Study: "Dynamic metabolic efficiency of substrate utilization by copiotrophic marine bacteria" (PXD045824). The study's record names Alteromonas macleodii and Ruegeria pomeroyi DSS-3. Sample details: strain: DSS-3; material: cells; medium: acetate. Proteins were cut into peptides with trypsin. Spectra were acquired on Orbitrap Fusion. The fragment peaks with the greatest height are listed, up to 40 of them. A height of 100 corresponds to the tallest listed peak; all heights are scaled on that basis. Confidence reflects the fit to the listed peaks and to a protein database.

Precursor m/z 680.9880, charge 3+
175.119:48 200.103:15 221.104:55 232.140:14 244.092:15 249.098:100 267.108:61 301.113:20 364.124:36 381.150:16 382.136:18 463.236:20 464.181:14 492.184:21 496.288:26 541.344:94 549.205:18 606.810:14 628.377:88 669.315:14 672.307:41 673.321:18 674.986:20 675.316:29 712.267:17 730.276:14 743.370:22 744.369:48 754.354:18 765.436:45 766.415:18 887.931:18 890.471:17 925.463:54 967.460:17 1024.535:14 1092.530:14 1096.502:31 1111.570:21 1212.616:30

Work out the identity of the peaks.
y1 +R at 175.119; y2 +G at 232.140; y5 +PVL at 541.344; y6 +S at 628.377; y7 +H at 765.436; y8 +C[Carbamidomethyl] at 925.463; y8++ at 463.236; y9 +V at 1024.535; y10 +S at 1111.570; y11 +T at 1212.616; y11++ at 606.810; y16++ at 887.931; b2 +EH at 267.108; b3 +D at 382.136; b6 +QGY at 730.276; b2-H2O at 249.098; b3-H2O at 364.124; b4-H2O at 492.184; b5-H2O at 549.205; b6-H2O at 712.267; p-H2O+++ at 674.986; p-NH3+++ at 675.316; int. DQ at 244.092; int. DQG at 301.113; int. HDQ at 381.150

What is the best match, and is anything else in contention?
EHDQGYVTSVC[Carbamidomethyl]HSPVLGR
Confidence: 99%
Runners-up: none